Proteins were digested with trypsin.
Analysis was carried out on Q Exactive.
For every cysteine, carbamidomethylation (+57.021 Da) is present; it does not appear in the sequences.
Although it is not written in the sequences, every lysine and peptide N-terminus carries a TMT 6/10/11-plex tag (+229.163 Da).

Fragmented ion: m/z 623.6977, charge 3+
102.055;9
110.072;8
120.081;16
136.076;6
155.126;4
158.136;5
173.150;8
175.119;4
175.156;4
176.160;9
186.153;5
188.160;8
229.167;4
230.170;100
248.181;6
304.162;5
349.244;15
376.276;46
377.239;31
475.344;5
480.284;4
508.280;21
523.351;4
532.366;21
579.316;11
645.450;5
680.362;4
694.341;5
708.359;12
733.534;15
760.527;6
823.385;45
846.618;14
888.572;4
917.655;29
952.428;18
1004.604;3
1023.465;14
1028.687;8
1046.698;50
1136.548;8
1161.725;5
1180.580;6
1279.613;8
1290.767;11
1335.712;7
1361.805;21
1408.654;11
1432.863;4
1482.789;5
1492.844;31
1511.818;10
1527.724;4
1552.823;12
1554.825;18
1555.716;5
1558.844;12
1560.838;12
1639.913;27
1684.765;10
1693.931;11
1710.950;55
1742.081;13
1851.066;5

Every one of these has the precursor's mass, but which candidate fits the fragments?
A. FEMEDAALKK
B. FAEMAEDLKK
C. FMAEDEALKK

(C)

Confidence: 99%
Peak annotations:
immonium E: 102.055
immonium F: 120.081
cleaved tag: 230.170
a1: 349.244
y1: 376.276
b1: 377.239
a2: 480.284
b2: 508.280
b3: 579.316
a4: 680.362
b4: 708.359
y2: 733.534
b5: 823.385
y3: 846.618
y4: 917.655
b6: 952.428
b7: 1023.465
y5-H2O: 1028.687
y5: 1046.698
b8: 1136.548
y6: 1161.725
y7: 1290.767
y8: 1361.805
y9: 1492.844